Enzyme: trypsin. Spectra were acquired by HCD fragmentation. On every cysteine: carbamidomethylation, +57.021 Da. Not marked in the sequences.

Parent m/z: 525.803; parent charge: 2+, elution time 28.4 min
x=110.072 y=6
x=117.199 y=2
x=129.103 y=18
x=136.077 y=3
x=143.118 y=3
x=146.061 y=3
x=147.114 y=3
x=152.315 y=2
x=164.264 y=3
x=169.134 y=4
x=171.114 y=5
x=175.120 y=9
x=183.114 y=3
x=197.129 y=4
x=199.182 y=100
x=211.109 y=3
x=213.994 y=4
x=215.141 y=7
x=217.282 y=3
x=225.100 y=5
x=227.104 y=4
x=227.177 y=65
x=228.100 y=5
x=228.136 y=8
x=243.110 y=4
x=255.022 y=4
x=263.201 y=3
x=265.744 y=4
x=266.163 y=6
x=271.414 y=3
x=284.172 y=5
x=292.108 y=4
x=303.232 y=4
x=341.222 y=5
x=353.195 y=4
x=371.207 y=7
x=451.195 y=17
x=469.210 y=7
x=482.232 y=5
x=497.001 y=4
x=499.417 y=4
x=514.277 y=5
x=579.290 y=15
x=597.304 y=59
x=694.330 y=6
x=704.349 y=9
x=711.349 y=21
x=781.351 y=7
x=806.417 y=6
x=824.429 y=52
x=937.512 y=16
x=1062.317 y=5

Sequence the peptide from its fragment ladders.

The 2+ precursor at m/z 525.803 corresponds to a neutral mass of 1049.591 Da.

y series, C-terminal residue first, counted from water plus a proton (19.018):
y1 147.114: +128.096 = K
y2 284.172: +137.058 = H
y3 371.207: +87.035 = S
y5 597.304: +226.097 = a gap that could be E + P
y6 711.349: +114.045 = N
y7 824.429: +113.080 = L/I
y8 937.512: +113.083 = L/I
Remaining mass between the last y ion and MH+: 113.09 = L/I

From these steps alone: LLLN[226.097 Da]SHK. I and L are not distinguished.

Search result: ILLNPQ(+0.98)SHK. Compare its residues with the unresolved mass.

226.097 = PQ(+0.98) (calculated 226.095)
Total: 1049.587 Da calculated, 1049.591 Da from the precursor.

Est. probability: 0.99
Annotation: 110.072 [immonium H], 129.103 [y1-H2O], 147.114 [y1], 199.182 [a2], 225.100 [SH internal], 227.104 [PQ(+0.98) internal], 227.177 [b2], 228.136 [LN internal], 266.163 [y2-H2O], 284.172 [y2], 341.222 [LLN internal], 353.195 [y3-H2O], 371.207 [y3], 451.195 [PQ(+0.98)SH internal], 482.232 [y4-H2O], 579.290 [y5-H2O], 597.304 [y5], 694.330 [y6-NH3], 711.349 [y6], 806.417 [y7-H2O], 824.429 [y7], 937.512 [y8]